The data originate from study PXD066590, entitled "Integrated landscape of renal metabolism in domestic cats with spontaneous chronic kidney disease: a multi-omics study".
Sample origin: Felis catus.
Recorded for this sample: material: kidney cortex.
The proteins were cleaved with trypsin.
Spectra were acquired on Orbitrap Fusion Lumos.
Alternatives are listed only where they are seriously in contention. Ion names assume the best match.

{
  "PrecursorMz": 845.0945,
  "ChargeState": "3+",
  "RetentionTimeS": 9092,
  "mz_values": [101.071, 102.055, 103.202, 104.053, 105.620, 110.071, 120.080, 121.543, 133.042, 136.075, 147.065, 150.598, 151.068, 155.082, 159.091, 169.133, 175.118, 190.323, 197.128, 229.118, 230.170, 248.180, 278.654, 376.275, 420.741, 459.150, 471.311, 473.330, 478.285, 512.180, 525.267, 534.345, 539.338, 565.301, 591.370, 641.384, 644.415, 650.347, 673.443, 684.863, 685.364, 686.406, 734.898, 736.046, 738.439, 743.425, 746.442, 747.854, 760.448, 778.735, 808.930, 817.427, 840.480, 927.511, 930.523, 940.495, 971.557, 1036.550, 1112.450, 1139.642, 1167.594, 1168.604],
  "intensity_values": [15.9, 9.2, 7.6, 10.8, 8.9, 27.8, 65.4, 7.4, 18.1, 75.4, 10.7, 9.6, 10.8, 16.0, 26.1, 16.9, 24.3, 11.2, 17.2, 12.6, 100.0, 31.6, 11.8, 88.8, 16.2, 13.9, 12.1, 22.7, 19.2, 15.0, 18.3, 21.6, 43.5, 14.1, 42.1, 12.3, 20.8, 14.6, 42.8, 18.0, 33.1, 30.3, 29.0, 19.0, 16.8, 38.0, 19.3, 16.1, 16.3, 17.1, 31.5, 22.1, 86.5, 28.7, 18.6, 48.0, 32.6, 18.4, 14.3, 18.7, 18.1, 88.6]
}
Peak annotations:
104.053 → immonium M
120.080 → immonium F
136.075 → immonium Y
155.082 → int. PG
229.118 → int. DL
230.170 → whole tag
376.275 → y1
420.741 → y5^2
478.285 → b2
539.338 → y2
591.370 → b3
686.406 → y3
738.439 → b4
743.425 → y4
840.480 → y5
927.511 → y6
940.495 → b6
1168.604 → b8
Peptide call: (+229.16)-TFIFSDLDYM(+15.99)GASPGFYK(+229.16) (confidence 99%)
Calculated mass: 2532.2652 Da; Precursor error: -1.4 ppm; Bond coverage: 11 of 17; Protein: Tryptophan--tRNA ligase, cytoplasmic (WARS1, A0ABI7XNA1)